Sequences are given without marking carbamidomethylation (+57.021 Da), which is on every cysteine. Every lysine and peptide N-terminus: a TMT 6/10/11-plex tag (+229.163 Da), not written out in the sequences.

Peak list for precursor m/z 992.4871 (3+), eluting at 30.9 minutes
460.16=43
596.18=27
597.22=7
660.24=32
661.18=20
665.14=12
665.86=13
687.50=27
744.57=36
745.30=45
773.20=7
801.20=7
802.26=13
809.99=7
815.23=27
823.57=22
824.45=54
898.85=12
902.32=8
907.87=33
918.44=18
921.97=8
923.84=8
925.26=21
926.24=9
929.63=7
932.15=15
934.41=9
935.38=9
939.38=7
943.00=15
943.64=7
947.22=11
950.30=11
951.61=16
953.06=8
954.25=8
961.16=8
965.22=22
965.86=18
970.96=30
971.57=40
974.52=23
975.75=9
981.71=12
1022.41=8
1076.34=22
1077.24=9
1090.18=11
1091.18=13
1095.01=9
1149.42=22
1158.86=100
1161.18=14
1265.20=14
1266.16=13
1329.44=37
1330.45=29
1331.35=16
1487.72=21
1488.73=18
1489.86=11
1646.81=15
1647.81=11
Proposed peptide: KSEDGTPAEDGTPAATGGSQPPSM(ox)GR (confident)
Modified residues: oxidation on M24 | Elemental formula: C116[13C]8H201N33[15N]2O47S | Monoisotopic mass: 2974.4344 Da | Cleavages seen: 12 of 25 | Source protein: Myb-binding protein 1A (MYBBP1A, Q9BQG0) | Position in protein: 1185-1210 | Organism: Homo sapiens
Labelled peaks: b4^2 460.16, y6 660.24, y14^2 665.14, b9^2 687.50, y16^2 744.57, b10^2 745.30, b11^2 773.20, y17^2 802.26, b14-H2O^2 898.85, y19^2 902.32, b14^2 907.87, b4 918.44, y9 932.15, b15-H2O^2 934.41, b15^2 943.64, y20^2 950.30, b17^2 1022.41, b6 1076.34, b6+i 1077.24, b19^2 1095.01, b20^2 1158.86, y14 1329.44, y14+i 1330.45, y16 1487.72, b12 1646.81, b12+i 1647.81

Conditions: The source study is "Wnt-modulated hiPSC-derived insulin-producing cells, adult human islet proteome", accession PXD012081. Sample origin: Homo sapiens. The peptides come from proteins digested with trypsin. Spectra were acquired by CID fragmentation; the instrument was Orbitrap Fusion. Low-resolution MS/MS; allow 0.5 m/z on fragment masses.